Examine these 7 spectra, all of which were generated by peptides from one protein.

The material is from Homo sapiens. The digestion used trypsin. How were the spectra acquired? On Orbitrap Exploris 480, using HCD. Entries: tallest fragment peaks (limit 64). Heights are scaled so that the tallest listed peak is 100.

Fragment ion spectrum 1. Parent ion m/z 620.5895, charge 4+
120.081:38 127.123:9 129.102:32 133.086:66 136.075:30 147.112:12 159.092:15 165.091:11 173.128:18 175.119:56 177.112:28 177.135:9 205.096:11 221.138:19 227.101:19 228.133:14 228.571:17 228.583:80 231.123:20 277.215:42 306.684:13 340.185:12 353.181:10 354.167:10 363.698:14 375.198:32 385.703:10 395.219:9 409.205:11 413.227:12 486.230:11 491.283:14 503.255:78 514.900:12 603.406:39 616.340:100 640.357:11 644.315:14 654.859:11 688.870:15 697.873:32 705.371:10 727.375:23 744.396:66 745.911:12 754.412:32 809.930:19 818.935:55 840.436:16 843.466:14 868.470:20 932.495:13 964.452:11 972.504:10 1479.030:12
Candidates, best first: {"KHFGAVEAKPELSLEVQLQAER": "99%"}
Interpreted peaks:
* 120.081 = immonium F
* 175.119 = y1
* 205.096 = internal FG
* 227.101 = internal PE
* 228.133 = internal VQ
* 340.185 = internal PEL
* 363.698 = y6-H2O^2
* 375.198 = y3
* 395.219 = b3-H2O
* 413.227 = b3
* 486.230 = y4-NH3
* 503.255 = y4
* 616.340 = y5
* 640.357 = b6
* 688.870 = b13-H2O^2
* 697.873 = b13^2
* 727.375 = y6-NH3
* 744.396 = y6
* 745.911 = b14-NH3^2
* 754.412 = b14^2
* 809.930 = b15-H2O^2
* 818.935 = b15^2
* 840.436 = b8
* 843.466 = y7
* 868.470 = b16^2
* 932.495 = b17^2
* 972.504 = y8

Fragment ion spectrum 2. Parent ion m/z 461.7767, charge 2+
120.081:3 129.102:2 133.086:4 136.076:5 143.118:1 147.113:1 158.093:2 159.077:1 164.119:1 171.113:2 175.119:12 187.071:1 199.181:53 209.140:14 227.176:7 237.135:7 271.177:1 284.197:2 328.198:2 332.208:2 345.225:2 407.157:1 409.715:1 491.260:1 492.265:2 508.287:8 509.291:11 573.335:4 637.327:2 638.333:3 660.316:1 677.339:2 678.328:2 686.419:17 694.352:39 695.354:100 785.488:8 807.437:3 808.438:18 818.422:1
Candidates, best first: {"HVLGILDR": "99%"}
Interpreted peaks:
* 158.093 = y1-NH3
* 175.119 = y1
* 209.140 = a2
* 237.135 = b2
* 332.208 = b3-H2O
* 573.335 = y5
* 686.419 = y6
* 785.488 = y7

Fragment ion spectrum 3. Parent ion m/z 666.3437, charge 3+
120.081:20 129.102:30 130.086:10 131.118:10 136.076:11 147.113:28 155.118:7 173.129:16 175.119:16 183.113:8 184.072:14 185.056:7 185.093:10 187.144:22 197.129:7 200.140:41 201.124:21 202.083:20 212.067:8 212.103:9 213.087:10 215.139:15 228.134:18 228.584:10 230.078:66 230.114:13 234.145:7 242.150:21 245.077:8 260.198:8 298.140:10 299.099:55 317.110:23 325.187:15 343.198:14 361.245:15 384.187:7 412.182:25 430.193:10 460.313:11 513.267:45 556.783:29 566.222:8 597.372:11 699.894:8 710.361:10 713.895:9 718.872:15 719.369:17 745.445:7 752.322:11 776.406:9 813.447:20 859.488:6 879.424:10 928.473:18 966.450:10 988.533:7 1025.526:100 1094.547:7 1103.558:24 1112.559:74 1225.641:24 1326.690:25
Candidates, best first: {"NDSLLQTLSPDSEHVTLK": "99%"}
Interpreted peaks:
* 129.102 = y1-H2O
* 130.086 = y1-NH3
* 147.113 = y1
* 173.129 = internal SL-CO
* 183.113 = internal SL-H2O
* 185.093 = internal SP
* 187.144 = internal TL-CO
* 197.129 = internal TL-H2O
* 201.124 = internal SL
* 202.083 = a2
* 212.067 = b2-H2O
* 212.103 = internal QT-H2O
* 213.087 = internal PD
* 215.139 = internal TL
* 230.078 = b2
* 230.114 = internal QT
* 242.150 = internal LQ
* 260.198 = y2
* 299.099 = b3-H2O
* 317.110 = b3
* 325.187 = internal LQT-H2O
* 343.198 = internal LQT
* 361.245 = y3
* 412.182 = b4-H2O
* 430.193 = b4
* 460.313 = y4
* 513.267 = y9^2
* 556.783 = y10^2
* 566.222 = internal PDSEH
* 597.372 = y5
* 718.872 = y13-H2O^2
* 719.369 = y13-NH3^2
* 813.447 = y7
* 928.473 = y8
* 1025.526 = y9
* 1094.547 = y10-H2O
* 1112.559 = y10
* 1225.641 = y11
* 1326.690 = y12

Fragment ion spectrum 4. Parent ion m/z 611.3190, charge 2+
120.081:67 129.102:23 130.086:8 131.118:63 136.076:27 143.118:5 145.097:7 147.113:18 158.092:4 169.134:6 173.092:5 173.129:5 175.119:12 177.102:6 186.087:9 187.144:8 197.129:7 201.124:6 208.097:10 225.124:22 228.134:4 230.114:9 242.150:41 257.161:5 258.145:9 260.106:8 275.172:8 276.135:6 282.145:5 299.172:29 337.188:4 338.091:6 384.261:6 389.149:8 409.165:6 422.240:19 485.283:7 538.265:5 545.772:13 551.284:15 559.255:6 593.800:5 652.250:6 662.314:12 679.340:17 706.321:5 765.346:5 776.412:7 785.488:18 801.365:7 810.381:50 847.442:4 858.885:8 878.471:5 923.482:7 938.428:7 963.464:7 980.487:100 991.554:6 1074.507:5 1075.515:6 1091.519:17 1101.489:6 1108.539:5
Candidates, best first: {"LQGIMQEFQK": "99%"}
Interpreted peaks:
* 120.081 = immonium F
* 129.102 = y1-H2O
* 130.086 = y1-NH3
* 147.113 = y1
* 158.092 = internal QG-CO
* 186.087 = internal QG
* 225.124 = b2-NH3
* 242.150 = b2
* 257.161 = y2-H2O
* 258.145 = y2-NH3
* 260.106 = internal MQ
* 275.172 = y2
* 276.135 = internal FQ
* 282.145 = b3-NH3
* 299.172 = b3
* 389.149 = internal MQE
* 422.240 = y3
* 545.772 = y9-H2O^2
* 551.284 = y4
* 662.314 = y5-NH3
* 679.340 = y5
* 810.381 = y6
* 963.464 = y8-NH3
* 980.487 = y8
* 1075.515 = b9
* 1091.519 = y9-NH3
* 1108.539 = y9

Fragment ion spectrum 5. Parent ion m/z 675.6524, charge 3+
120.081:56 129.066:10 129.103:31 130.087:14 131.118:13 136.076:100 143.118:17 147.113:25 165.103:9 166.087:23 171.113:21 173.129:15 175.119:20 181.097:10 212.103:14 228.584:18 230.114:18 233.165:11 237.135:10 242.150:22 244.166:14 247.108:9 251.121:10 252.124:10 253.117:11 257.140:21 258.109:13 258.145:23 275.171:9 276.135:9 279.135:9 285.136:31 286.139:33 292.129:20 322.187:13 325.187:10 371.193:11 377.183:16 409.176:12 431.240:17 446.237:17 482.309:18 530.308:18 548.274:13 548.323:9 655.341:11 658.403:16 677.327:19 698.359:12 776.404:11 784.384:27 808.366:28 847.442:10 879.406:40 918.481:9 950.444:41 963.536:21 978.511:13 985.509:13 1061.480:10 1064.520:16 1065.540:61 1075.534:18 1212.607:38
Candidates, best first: {"IQEQGVEYQAAMEC[Carbamidomethyl]LQK": "99%"}
Interpreted peaks:
* 129.103 = y1-H2O
* 130.087 = y1-NH3
* 136.076 = immonium Y
* 147.113 = y1
* 242.150 = b2
* 258.145 = y2-NH3
* 275.171 = y2
* 286.139 = internal GVE
* 371.193 = b3
* 655.341 = b6
* 677.327 = y5
* 784.384 = b7
* 808.366 = y6
* 879.406 = y7
* 950.444 = y8
* 1061.480 = y9-NH3

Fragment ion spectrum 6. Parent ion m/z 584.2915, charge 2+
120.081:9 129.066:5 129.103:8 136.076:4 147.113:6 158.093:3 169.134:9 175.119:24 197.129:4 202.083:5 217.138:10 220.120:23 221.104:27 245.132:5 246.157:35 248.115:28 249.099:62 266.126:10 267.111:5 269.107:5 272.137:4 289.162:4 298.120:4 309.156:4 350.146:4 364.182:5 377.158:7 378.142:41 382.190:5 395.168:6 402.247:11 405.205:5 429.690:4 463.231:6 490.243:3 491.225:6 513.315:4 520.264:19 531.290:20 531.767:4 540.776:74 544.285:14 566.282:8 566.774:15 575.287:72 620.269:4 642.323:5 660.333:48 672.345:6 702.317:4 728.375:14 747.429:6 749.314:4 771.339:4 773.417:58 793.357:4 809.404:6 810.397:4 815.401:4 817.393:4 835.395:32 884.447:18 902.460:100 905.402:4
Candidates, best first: {"QHEIEELNR": "99%"}
Interpreted peaks:
* 158.093 = y1-NH3
* 175.119 = y1
* 248.115 = b2-H2O
* 249.099 = b2-NH3
* 266.126 = b2
* 267.111 = internal HE
* 272.137 = y2-NH3
* 289.162 = y2
* 377.158 = b3-H2O
* 378.142 = b3-NH3
* 395.168 = b3
* 402.247 = y3
* 490.243 = b4-H2O
* 491.225 = b4-NH3
* 520.264 = y8^2
* 531.290 = y4
* 575.287 = prec-H2O^2
* 620.269 = b5-NH3
* 642.323 = y5-H2O
* 660.333 = y5
* 749.314 = b6-NH3
* 773.417 = y6
* 884.447 = y7-H2O
* 902.460 = y7

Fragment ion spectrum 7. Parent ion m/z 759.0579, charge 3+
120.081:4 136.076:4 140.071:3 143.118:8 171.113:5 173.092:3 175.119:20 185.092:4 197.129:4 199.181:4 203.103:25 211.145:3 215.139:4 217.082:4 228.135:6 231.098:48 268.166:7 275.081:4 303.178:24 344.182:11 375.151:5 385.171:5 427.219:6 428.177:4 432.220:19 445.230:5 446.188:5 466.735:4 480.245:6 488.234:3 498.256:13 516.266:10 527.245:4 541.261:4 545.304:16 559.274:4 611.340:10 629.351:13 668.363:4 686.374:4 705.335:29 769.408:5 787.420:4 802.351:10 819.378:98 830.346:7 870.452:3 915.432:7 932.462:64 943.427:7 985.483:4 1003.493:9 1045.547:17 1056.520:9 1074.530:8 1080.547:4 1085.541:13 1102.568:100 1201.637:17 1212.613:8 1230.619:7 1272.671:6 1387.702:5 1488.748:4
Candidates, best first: {"TELTALGTTDAVGLLNC[Carbamidomethyl]LEQR": "99%"}
Interpreted peaks:
* 143.118 = internal LG-CO
* 171.113 = internal LG
* 173.092 = internal TA
* 175.119 = y1
* 197.129 = internal LT-H2O
* 203.103 = a2
* 215.139 = internal LT
* 217.082 = internal TD
* 228.135 = internal LN
* 231.098 = b2
* 275.081 = internal NC[Carbamidomethyl]
* 303.178 = y2
* 344.182 = b3
* 375.151 = internal GTTD
* 427.219 = b4-H2O
* 432.220 = y3
* 445.230 = b4
* 466.735 = y7^2
* 498.256 = b5-H2O
* 516.266 = b5
* 545.304 = y4
* 611.340 = b6-H2O
* 629.351 = b6
* 668.363 = b7-H2O
* 686.374 = b7
* 705.335 = y5
* 769.408 = b8-H2O
* 787.420 = b8
* 802.351 = y6-NH3
* 819.378 = y6
* 870.452 = b9-H2O
* 915.432 = y7-NH3
* 932.462 = y7
* 985.483 = b10-H2O
* 1003.493 = b10
* 1045.547 = y8
* 1056.520 = b11-H2O
* 1074.530 = b11
* 1085.541 = y9-NH3
* 1102.568 = y9
* 1201.637 = y10
* 1212.613 = b13-H2O
* 1230.619 = b13
* 1272.671 = y11
* 1387.702 = y12
* 1488.748 = y13

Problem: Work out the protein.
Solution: A-kinase anchor protein 9 (AKAP9, Q99996).